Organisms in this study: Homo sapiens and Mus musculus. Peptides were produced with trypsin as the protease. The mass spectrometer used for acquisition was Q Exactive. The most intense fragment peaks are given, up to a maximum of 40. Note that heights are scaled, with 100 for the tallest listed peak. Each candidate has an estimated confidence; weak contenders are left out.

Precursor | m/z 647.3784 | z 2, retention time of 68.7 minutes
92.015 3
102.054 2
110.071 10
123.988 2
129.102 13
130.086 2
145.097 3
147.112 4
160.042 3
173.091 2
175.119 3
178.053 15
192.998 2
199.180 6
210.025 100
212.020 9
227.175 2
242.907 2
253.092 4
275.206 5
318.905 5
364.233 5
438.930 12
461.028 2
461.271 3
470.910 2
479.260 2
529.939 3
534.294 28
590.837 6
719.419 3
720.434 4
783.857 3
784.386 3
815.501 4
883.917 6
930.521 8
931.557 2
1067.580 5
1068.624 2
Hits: {"LLHDLQIGEKK": "confident"}
Precursor mass error: -2.3 ppm
Intensity explained: 35%
Bond coverage: 7 of 10
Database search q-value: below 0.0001
Fragment assignments: E immonium at 102.054, H immonium at 110.071, y1-18 at 129.102, y1-17 at 130.086, y1 at 147.112, a2 at 199.180, b2 at 227.175, y2 at 275.206, b3 at 364.233, y4 at 461.271, b4 at 479.260, y9^2 at 534.294, y10^2 at 590.837, y7 at 815.501, y8 at 930.521, y9 at 1067.580